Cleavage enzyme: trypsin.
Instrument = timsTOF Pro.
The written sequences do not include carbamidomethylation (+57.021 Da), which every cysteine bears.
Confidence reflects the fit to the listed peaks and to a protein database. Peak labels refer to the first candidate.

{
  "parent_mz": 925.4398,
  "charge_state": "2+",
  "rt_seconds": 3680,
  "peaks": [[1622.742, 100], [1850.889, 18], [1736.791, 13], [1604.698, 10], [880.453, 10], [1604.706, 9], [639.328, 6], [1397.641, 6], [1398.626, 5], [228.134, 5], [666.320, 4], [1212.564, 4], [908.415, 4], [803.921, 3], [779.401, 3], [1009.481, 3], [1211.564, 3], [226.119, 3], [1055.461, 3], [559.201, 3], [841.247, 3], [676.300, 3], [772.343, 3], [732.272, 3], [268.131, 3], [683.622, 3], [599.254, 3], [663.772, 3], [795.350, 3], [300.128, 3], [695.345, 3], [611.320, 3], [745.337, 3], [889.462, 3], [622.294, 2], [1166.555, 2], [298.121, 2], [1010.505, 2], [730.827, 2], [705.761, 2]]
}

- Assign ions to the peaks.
  666.320 (y5), 779.401 (y6 +L), 880.453 (y7 +T), 1009.481 (y8 +E), 1211.564 (y10 +DS), 1397.641 (y11 +W), 1622.742 (y13 +PQ), 1736.791 (y14 +N), 228.134 (b2 +LN), 639.328 (b5 +PQW), 1604.706 (b13), 622.294 (b5-NH3), 1166.555 (b10-H2O), 226.119 (internal PQ), 1212.564 (y10 13C)

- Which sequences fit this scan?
  LNPQWDSETLYQEAR (high)

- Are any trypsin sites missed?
  Missed sites: 0.